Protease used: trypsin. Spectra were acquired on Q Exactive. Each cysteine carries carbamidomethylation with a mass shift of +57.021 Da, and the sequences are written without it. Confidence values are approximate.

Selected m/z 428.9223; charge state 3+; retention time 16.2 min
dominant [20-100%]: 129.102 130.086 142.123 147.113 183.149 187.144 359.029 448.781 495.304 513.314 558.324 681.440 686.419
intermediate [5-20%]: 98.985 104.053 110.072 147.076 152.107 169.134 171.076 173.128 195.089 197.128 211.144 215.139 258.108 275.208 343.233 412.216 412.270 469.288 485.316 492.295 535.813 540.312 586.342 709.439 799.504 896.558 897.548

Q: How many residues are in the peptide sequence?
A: A total of 12 residues.

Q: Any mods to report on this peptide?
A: Nope.

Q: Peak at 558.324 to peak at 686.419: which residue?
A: A gap of 128.095 fits lysine (K), residue mass 128.095.

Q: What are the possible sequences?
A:
  LTSSPIKGPEKK (confidence 99%)

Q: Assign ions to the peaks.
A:
129.10	y1-H2O
130.09	y1-NH3
147.11	y1
187.14	a2
197.13	b2-H2O
215.14	b2
275.21	y2
412.22	KGPE internal
448.78	y8^2+
492.30	y9^2+
535.81	y10^2+
540.31	y5-H2O
558.32	y5
586.34	y11^2+
686.42	y6
799.50	y7
896.56	y8

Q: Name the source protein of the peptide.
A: Microtubule-associated protein futsch (DPMN_103399, A0A9D4H9P8), residues 573 to 584.

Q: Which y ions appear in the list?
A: y1, y2, y5, y6, y7, y8, y9, y10 and y11.